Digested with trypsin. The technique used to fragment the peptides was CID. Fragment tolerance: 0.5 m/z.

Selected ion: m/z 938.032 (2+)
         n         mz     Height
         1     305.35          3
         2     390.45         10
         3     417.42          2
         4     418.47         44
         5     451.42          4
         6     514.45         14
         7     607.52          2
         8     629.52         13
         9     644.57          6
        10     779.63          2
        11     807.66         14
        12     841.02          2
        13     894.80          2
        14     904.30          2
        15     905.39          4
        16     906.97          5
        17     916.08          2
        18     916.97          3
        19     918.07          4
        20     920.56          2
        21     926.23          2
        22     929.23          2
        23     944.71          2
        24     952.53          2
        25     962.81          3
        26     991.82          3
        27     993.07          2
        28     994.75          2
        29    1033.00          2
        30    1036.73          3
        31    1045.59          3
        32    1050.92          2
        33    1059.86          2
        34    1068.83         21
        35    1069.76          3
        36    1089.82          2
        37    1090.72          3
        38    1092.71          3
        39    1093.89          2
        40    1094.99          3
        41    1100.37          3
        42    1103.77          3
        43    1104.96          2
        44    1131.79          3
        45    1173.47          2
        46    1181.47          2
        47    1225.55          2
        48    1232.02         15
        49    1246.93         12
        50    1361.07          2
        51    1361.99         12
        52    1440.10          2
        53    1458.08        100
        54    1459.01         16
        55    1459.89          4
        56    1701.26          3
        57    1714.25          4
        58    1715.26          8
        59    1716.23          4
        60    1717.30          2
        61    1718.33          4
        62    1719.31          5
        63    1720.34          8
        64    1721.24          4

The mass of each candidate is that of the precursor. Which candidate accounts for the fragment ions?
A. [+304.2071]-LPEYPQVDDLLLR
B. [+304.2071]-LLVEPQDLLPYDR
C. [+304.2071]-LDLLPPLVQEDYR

Final answer: A, [+304.2071]-LPEYPQVDDLLLR.

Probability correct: 99%
Identified fragments: 514.45 y_4+, 629.52 y_5+, 1068.83 y_9+, 1232.02 y_10+, 1361.07 y_11+, 1458.08 y_12+, 418.47 b_1+, 644.57 b_3+, 807.66 b_4+, 1131.79 b_7+, 1246.93 b_8+, 1361.99 b_9+, 1701.26 b_12+, 1050.92 y_9-H2O+, 390.45 a_1+, 779.63 a_4+, 1103.77 a_7+, 929.23 precursor-H2O++, 1069.76 y_9+ 13C, 1459.01 y_12+ 13C